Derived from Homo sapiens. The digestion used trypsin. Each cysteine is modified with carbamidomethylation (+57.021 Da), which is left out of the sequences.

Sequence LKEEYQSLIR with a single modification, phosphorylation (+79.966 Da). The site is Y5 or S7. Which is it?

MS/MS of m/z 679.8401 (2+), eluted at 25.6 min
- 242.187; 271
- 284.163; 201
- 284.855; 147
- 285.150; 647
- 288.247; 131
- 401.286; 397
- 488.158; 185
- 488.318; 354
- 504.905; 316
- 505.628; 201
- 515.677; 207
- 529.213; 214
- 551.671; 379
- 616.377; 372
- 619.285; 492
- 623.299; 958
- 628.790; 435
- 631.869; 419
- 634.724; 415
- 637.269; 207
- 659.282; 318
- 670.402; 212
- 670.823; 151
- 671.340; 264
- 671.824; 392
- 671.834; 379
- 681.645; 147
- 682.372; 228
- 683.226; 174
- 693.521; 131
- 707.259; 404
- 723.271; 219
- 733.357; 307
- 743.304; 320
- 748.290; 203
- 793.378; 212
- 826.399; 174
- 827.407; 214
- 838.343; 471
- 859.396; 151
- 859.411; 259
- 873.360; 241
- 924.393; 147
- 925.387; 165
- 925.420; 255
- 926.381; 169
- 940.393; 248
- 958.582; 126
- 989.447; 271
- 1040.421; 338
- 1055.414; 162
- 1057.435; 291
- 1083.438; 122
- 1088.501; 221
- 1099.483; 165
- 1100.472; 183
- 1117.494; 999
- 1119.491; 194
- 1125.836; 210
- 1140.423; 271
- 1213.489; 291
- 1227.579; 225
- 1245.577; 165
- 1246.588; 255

Ion evidence (y(4) at 488.318, y(5) at 616.377 and b(5) at 743.304) fits Y5, not S7. The modification lies on Y5, hence LKEEY(ph)QSLIR.

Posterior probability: 99%
Identified fragments:
m/z 1117.494: y(8)
m/z 623.299: y(9)²⁺
m/z 401.286: y(3)
m/z 616.377: y(5)
m/z 488.318: y(4)
m/z 743.304: b(5)
m/z 242.187: b(2)
m/z 859.411: y(6)
m/z 940.393: b(7)-H2O
m/z 1227.579: y(9)-H2O
m/z 1100.472: y(8)-NH3
m/z 1099.483: y(8)-H2O
m/z 1245.577: y(9)